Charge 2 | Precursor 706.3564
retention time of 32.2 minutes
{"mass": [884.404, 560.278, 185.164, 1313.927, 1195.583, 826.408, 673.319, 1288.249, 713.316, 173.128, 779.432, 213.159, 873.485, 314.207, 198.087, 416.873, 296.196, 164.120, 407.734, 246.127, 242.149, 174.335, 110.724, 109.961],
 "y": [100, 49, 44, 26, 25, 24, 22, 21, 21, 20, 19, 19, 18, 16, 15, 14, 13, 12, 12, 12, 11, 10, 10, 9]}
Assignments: 673.319: y6, 884.404: y8, 213.159: b2, 314.207: b3, 296.196: b3-H2O, 185.164: a2
What it could be:
- LVTVDPNPDENAK | strong, 90%
Modified residues: none
Chemical formula: C60H98N16O23
Species: Paramecium tetraurelia
Measured neutral mass: 1410.698 Da
Stretches of unproven order: L1-V2, V4-D5, P6-N7, P8-K13

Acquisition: The sample was prepared from Paramecium tetraurelia. Enzyme: trypsin. The instrument used was timsTOF Pro 2.